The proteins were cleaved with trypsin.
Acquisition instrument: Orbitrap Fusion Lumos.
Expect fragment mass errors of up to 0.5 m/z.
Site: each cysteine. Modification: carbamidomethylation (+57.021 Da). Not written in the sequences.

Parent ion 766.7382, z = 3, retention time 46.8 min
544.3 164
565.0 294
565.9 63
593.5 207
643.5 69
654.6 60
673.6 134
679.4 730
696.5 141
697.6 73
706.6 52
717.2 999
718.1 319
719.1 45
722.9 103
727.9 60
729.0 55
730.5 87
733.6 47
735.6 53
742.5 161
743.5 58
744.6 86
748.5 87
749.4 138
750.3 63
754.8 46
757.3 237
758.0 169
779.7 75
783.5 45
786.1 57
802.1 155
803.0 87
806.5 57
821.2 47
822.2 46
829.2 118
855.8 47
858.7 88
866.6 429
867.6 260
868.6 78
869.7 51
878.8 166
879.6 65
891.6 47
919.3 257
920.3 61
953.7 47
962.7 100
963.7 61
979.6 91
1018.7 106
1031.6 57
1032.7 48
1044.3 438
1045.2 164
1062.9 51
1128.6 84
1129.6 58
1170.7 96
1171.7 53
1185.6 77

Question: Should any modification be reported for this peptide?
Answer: No modifications to list.

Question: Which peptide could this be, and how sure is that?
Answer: LVKEIIAVSCGPPQCQETIR 0.99

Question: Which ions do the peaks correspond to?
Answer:
565.0,y_9++
593.5,y_10++
673.6,y_11++
679.4,b_6-NH3
696.5,b_6
697.6,b_6 M+1
717.2,y_12++
802.1,y_14++
806.5,y_6
858.7,y_15++
866.6,b_8
867.6,b_8 M+1
953.7,b_9
979.6,y_17++
1031.6,y_8
1128.6,y_9
1129.6,y_9 M+1
1170.7,b_11
1171.7,b_11 M+1
1185.6,y_10